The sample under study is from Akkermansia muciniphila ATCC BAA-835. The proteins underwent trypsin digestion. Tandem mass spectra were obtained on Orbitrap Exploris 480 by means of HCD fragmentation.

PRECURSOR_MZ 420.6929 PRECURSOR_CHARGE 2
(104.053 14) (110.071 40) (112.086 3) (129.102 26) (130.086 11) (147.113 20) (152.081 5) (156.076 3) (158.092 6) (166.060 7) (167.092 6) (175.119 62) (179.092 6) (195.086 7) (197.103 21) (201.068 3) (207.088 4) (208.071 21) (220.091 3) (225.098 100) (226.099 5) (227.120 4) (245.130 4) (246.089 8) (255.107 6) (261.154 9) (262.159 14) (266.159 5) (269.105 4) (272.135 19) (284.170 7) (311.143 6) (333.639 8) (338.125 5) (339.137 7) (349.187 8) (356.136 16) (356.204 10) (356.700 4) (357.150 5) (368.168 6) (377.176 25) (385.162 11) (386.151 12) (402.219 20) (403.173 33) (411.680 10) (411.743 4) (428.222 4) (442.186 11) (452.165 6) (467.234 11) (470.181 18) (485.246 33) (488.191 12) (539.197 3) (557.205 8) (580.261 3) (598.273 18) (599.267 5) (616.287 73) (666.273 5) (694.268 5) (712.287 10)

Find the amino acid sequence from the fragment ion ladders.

Precursor m/z 420.6929 at 2+ works out to 839.371 Da neutral mass.

Stepping through the y ions from the C-terminus, beginning from water plus a proton (19.018):
y1 147.113: +128.095 = K
y2 284.170: +137.057 = H
y4 428.222: +144.052 = tentatively G + S, order unknown
y5 485.246: +57.024 = G
y6 616.287: +131.041 = M
Remaining mass between the last y ion and MH+: 224.09 = tentatively H + S, order unknown

b-ion series, N-terminus onward, starting at 1.007 (a proton):
b2 225.098: +224.091 = tentatively H + S, order unknown
b3 356.136: +131.038 = M
b 470.181: +114.045 = tentatively N, or G + G
b 557.205: +87.024 = S
b 694.268: +137.063 = H
Delta (MH+ - H2O - last b): 128.10 = K

b 470.181 plus y 428.222 differs from the neutral mass plus two protons by 57.02 = G

These singly charged ions give only part of the sequence: <224.091>MGGSHK.

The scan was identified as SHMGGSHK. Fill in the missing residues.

- SH: calculated 224.091, observed 224.091
The peptide's calculated mass is 839.371 Da.

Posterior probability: 0.99
Peak identities: 225.098 = b(2), 616.287 = y(6), 110.071 = Imm-H, 485.246 = y(5), 129.102 = y(1)-18, 377.176 = y(7)^2+, 197.103 = a(2), 147.113 = y(1), 470.181 = b(5), 598.273 = y(6)-18, 356.136 = b(3), 104.053 = Imm-M, 130.086 = y(1)-17, 467.234 = y(5)-18, 442.186 = a(5), 411.680 = precursor-18^2+, 246.089 = internal MGG, 557.205 = b(6), 284.170 = y(2), 368.168 = y(7)-18^2+, 452.165 = b(5)-18, 338.125 = b(3)-18, 666.273 = a(7), 694.268 = b(7), 599.267 = y(6)-17, 266.159 = y(2)-18, 207.088 = b(4)^2+, 269.105 = internal HM, 428.222 = y(4), 539.197 = b(6)-18